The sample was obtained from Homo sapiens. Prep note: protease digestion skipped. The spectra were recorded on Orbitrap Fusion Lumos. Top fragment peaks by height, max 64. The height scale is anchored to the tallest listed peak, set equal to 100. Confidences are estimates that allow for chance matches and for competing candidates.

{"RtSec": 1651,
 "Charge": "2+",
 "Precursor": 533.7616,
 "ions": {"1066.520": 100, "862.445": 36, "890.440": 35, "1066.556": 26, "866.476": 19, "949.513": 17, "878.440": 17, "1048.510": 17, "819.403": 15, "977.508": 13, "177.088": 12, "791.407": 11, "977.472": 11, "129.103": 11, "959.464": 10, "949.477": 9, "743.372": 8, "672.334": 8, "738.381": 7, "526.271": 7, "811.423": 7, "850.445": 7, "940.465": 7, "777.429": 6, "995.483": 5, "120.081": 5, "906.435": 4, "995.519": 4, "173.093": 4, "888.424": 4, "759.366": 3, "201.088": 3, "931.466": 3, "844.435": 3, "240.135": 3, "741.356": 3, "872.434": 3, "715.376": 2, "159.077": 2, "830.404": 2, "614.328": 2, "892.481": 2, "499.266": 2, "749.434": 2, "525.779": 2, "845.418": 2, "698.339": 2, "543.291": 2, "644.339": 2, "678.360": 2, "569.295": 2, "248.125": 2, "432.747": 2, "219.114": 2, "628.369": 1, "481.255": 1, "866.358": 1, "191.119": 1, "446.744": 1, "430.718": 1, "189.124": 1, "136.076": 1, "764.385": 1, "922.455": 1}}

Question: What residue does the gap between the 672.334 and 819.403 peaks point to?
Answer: Gap of 147.069 observed, consistent with residue mass 147.068 for phenylalanine (F).

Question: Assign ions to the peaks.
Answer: 120.081 -> F immonium, 159.077 -> y2-H2O, 177.088 -> y2, 248.125 -> y3, 543.291 -> b4, 644.339 -> a5, 672.334 -> b5, 791.407 -> a6, 819.403 -> b6, 862.445 -> a7, 872.434 -> b7-H2O, 890.440 -> b7, 949.477 -> a8, 959.464 -> b8-H2O, 977.472 -> b8, 1066.520 -> precursor

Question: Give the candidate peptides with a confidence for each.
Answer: REKEEFASA (99%)

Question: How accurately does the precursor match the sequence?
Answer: The calculated m/z is 533.7618, so the error is -0.4 ppm.

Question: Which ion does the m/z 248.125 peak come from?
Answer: The ion observed at m/z 248.125 is y3. It represents the last 3 residues (ASA), charge 1+.

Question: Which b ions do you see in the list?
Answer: b4, b5, b6, b7 and b8.